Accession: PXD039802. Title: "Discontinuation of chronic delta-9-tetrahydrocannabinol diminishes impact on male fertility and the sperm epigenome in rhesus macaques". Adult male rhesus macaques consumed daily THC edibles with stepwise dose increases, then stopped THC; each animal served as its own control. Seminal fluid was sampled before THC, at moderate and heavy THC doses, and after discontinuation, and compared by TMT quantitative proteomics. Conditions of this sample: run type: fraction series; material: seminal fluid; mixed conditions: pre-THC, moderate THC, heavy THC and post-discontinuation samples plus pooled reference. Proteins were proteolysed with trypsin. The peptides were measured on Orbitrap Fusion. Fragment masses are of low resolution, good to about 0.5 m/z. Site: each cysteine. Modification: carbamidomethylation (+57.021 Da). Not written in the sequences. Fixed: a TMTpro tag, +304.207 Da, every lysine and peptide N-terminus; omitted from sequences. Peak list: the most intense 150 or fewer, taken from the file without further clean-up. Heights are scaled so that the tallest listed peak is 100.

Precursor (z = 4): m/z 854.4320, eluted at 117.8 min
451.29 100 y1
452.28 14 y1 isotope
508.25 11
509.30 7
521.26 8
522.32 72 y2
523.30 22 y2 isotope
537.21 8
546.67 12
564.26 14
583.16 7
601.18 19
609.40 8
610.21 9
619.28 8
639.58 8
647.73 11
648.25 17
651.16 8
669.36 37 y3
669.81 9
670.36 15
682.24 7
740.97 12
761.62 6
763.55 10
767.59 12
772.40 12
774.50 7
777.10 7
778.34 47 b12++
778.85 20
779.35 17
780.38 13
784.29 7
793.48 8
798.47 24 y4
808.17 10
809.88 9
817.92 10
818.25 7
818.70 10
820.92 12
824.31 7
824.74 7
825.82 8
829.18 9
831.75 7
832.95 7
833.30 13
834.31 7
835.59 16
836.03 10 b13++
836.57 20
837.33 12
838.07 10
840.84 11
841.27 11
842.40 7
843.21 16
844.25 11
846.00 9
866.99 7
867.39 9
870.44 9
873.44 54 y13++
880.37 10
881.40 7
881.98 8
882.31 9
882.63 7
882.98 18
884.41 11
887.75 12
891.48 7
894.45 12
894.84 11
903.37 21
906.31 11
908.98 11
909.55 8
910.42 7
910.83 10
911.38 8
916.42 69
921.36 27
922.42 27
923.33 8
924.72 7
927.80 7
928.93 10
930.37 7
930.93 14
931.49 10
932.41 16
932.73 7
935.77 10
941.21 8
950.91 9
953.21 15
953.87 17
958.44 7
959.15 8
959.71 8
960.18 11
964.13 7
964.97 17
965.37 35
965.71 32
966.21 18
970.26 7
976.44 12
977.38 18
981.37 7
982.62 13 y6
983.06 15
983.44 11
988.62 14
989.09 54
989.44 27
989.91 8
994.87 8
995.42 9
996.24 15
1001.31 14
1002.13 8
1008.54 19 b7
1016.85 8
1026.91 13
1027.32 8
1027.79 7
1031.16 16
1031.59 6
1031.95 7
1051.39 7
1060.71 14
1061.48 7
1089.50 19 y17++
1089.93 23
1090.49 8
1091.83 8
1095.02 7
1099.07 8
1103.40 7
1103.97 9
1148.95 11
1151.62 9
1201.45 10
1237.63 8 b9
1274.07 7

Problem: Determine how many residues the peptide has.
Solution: A total of 26 residues.

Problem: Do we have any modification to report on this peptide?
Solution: None to report.

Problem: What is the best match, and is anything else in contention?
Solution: LTEMAASTQGNFDGNFESLDLAEFAK (99%)